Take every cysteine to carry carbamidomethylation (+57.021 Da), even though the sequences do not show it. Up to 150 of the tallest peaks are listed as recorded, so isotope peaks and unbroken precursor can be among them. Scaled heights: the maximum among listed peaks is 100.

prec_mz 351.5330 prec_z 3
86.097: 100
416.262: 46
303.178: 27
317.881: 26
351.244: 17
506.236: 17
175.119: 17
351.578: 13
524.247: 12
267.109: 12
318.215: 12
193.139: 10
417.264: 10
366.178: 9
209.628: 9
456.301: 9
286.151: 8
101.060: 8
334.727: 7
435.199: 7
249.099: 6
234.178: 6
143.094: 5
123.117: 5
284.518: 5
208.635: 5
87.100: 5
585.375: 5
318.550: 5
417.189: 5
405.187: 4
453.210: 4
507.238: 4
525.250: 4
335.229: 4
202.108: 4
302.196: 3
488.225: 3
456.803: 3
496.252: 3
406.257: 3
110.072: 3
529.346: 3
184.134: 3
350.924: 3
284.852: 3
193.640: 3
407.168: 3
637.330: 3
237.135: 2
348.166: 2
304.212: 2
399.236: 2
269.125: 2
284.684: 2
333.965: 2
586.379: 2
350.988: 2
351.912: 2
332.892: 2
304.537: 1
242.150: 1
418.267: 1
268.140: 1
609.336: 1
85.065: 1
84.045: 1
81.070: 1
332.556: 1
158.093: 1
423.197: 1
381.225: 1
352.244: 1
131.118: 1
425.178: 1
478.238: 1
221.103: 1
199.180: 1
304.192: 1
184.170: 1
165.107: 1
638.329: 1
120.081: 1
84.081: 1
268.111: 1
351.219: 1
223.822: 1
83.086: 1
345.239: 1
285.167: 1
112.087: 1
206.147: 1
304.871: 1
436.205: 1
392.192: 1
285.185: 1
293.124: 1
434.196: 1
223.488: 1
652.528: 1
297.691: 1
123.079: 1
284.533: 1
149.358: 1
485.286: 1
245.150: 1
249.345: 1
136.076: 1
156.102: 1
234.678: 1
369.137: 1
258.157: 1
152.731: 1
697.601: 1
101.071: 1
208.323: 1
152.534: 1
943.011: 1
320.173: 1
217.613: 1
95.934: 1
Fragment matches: 175.119: y1; 303.178: y2; 416.262: y3; 208.635: y3^2; 529.346: y4; 267.109: b2; 366.178: b3; 453.210: b4; 524.247: b5; 637.330: b6; 158.093: y1-NH3; 285.167: y2-H2O; 286.151: y2-NH3; 399.236: y3-NH3; 249.099: b2-H2O; 348.166: b3-H2O; 435.199: b4-H2O; 506.236: b5-H2O; 496.252: a5; 609.336: a6; 237.135: int(HV); 242.150: int(LQ); 84.045: immonium E-H2O; 86.097: immonium L/I; 101.071: immonium Q; 110.072: immonium H; 112.087: immonium R-NH3; 87.100: immonium L/I 13C; 268.111: b2 13C; 417.264: y3 13C; 418.267: y3 13C2; 436.205: b4-H2O 13C; 507.238: b5-H2O 13C; 525.250: b5 13C; 638.329: b6 13C
Sequence: EHVSAILQR (confident)
Modifications: none
Elemental formula: C45H77N15O14
Error: -0.3 ppm
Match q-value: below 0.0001
Protein match: Response regulator transcription factor (H16_A3043, Q0K7A3)
Location: 191-199
Organism: Cupriavidus necator

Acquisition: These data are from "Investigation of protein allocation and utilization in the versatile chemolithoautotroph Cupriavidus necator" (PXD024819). Species: Cupriavidus necator H16. Sample conditions: strain: H16 (DSM 428); genome: GCA_000009285.2; material: whole cells; setting: chemostat steady state; medium: minimal medium, ammonium limitation (fructose carbon source); dilution rate: 0.20 per hour. Protein cleavage by trypsin. Fragment spectra were generated by HCD and measured on Q Exactive HF.